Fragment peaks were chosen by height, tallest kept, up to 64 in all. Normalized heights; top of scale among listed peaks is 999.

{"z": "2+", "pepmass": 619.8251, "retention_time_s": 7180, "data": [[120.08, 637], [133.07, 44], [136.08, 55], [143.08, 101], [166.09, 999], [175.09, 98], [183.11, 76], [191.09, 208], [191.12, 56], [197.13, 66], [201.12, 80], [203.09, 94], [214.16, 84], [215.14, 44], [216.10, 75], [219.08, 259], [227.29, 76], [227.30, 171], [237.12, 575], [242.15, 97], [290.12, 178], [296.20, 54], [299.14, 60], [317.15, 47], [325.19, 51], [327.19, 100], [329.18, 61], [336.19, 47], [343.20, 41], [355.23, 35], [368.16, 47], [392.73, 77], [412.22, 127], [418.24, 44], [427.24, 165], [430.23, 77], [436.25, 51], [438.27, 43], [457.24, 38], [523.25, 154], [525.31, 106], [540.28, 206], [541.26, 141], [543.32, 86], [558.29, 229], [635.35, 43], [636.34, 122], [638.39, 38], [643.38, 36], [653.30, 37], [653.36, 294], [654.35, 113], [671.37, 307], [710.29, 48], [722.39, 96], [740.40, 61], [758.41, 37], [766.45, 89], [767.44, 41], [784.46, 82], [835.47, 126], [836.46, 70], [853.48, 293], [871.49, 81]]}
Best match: QLSQTLISMAF - 0.99
PTMs: none
Molecular formula: C55H91N13O17S
Monoisotopic mass: 1237.6377 Da
Explained intensity: 72%
Cleavages seen: 9 of 10
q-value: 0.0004
Precursor neutral mass: 1237.636 Da
Peptide ends: one end was not made by the enzyme
Residues the ladder does not order: Q1-L2
Interpreted peaks:
y1 166.09
imm F 120.08
y2 237.12
b6 671.37
b6-H2O 653.36
b8-H2O 853.48
int. SM 219.08
b5 558.29
int. SM-CO 191.09
b5-H2O 540.28
int. SMA 290.12
b5-NH3 541.26
b6-NH3 654.35
int. MA-CO 175.09
b2 242.15
int. MA 203.09
b7-H2O 766.45
a2 214.16
b7 784.46
b8 871.49
int. LS 201.12
int. LSQT 430.23
int. LS-H2O 183.11
int. SQ 216.10
int. TL-H2O 197.13
b3 329.18
int. SQT-H2O 299.14
int. QTL-H2O 325.19
int. SQT 317.15
y3 368.16
int. TL 215.14
int. QTL 343.20
b7-NH3 767.44
b4 457.24
a6 643.38

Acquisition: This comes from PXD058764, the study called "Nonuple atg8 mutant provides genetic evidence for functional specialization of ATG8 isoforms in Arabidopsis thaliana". Sample species: Arabidopsis thaliana. Conditions of this sample: strain: Col-0; material: seedlings, 7-day-old; extract: streptavidin pull-down of biotinylated proteins, on-bead trypsin digest. Digestion: trypsin. Precursors were fragmented using HCD; instrument: Orbitrap Exploris 480.